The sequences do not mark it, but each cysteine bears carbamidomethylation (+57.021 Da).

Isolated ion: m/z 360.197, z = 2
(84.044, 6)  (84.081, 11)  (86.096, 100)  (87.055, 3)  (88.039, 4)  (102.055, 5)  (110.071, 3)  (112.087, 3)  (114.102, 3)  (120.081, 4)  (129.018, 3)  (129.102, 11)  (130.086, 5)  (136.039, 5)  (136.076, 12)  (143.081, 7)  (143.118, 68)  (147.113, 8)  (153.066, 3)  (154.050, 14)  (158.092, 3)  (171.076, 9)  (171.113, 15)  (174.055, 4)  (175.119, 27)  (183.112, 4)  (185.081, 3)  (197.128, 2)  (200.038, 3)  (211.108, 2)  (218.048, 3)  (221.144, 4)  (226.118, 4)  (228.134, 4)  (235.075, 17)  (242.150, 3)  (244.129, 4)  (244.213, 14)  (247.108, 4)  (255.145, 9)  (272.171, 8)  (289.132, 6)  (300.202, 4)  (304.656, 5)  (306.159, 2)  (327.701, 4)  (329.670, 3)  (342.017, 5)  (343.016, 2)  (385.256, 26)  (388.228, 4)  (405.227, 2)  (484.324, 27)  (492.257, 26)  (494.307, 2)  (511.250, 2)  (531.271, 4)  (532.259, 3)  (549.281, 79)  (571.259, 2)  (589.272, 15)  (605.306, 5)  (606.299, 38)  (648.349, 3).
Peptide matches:
#1 AVGSVMR (prob. 0.99)
Calculated monoisotopic mass: 718.3796 Da | Matched intensity: 37% | Backbone bonds with an ion: 6 of 6 | Source protein: 40S ribosomal protein S3 (EHI_146340, C4LT02) | Location: 132-138 | Order taken from the database: none
Peaks accounted for: 112.087 Imm-R-NH3 | 143.118 a2 | 158.092 y1-NH3 | 171.113 b2 | 175.119 y1 | 226.118 VGS-H2O internal | 228.134 b3 | 244.129 VGS internal | 289.132 y2-NH3 | 306.159 y2 | 405.227 y3 | 492.257 y4 | 531.271 y5-H2O | 532.259 y5-NH3 | 549.281 y5 | 648.349 y6

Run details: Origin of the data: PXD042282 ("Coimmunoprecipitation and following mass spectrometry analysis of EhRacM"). Sampled organism(s): Entamoeba histolytica HM-1:IMSS. Sample details: strain: HM-1:IMSS; material: trophozoites; genotype: empty vector (pEhEx-HA mock); treatment: DSP crosslinking; medium: BIS medium; extract: anti-HA co-immunoprecipitation eluate. Proteins were digested with trypsin. Acquisition instrument: Orbitrap Fusion Lumos.